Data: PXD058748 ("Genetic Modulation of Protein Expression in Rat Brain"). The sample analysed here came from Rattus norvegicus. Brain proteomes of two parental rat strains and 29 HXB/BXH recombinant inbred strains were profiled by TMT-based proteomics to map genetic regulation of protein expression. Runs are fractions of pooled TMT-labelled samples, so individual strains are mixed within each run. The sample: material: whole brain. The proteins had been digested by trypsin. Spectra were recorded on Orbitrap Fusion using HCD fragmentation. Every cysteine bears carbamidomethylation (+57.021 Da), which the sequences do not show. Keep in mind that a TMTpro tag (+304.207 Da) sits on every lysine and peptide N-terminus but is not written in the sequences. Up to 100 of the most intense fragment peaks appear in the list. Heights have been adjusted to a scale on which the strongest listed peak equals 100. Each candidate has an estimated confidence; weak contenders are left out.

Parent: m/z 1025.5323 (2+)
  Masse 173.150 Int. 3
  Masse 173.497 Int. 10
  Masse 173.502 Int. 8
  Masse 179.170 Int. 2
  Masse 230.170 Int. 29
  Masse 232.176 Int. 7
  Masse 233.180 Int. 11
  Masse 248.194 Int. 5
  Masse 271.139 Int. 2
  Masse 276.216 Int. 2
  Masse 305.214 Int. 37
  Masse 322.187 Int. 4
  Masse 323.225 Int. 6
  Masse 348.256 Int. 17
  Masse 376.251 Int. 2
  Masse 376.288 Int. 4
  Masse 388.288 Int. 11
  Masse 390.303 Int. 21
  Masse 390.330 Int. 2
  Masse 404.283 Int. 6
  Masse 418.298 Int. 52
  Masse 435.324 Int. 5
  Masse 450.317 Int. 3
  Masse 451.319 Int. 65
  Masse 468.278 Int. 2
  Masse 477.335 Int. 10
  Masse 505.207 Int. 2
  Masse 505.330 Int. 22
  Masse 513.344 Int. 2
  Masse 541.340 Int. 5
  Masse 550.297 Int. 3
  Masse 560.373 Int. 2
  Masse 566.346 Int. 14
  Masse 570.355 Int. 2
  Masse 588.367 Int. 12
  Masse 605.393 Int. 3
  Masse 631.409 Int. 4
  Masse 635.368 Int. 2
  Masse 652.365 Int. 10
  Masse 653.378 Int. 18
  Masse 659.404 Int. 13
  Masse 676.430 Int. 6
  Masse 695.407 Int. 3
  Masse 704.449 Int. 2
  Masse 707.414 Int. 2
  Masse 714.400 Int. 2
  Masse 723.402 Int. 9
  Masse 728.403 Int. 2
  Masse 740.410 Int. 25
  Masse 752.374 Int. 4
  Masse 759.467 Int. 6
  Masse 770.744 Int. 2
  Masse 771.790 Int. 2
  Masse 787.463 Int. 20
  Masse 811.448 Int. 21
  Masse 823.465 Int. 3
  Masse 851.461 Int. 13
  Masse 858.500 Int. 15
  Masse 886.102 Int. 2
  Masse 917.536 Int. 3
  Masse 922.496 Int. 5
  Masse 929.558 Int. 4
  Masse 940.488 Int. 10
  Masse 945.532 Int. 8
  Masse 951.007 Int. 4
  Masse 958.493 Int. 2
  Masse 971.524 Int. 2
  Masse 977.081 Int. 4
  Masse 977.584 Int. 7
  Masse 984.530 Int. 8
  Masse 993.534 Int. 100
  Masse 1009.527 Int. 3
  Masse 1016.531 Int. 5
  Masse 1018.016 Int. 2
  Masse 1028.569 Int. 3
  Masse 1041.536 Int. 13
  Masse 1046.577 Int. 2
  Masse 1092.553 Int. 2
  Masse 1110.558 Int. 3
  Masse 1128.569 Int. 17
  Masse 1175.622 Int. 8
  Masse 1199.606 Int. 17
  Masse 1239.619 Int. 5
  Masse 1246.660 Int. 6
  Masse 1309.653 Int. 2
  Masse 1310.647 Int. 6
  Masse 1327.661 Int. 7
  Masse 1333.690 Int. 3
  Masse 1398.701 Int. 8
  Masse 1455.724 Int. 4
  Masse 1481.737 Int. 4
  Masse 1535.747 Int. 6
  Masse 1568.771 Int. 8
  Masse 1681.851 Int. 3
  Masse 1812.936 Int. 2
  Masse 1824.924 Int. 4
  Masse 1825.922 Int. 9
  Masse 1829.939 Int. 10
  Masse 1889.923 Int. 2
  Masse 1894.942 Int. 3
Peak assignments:
  451.319 y1 +K
  566.346 y2 +D
  653.378 y3 +S
  740.410 y4 +S
  811.448 y5 +A
  940.488 y6 +E
  1041.536 y7 +T
  1128.569 y8 +S
  1199.606 y9 +A
  1327.661 y10 +Q
  1398.701 y11 +A
  418.298 b1 +L
  505.330 b2 +S
  652.365 b3 +M[Oxidation]
  723.402 b4 +A
  851.461 b5 +Q
  922.496 b6 +A
  1009.527 b7 +S
  1239.619 b9 +TE
  1310.647 b10 +A
  635.368 y3-H2O
  1309.653 y10-H2O
  1481.737 y12-CH4SO
  1568.771 y13-CH4SO
  588.367 b3-CH4SO
  659.404 b4-CH4SO
  787.463 b5-CH4SO
  858.500 b6-CH4SO
  945.532 b7-CH4SO
  1046.577 b8-CH4SO
  1175.622 b9-CH4SO
  1246.660 b10-CH4SO
  1333.690 b11-CH4SO
  1535.747 b13-CH4SO
  390.303 a1
  477.335 a2
  695.407 a4
  823.465 a5
  993.534 prec-CH4SO^2
  1016.531 prec-H2O^2
  271.139 AQA internal
  305.214 cleaved tag
Proposed sequence: LSM[Oxidation]AQASTEASSDK [high]
PTMs: oxidation on M3
Chemical formula: C72[13C]14H146N18[15N]4O32S
Mass error: -2.2 ppm
Intensity explained: 70%
Bond coverage: 13 of 13
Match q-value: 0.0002
Protein match: Protein-arginine deiminase type-2 (Padi2, P20717)
Location: 79-92
Organism: Rattus norvegicus
Observed mass: 2049.050 Da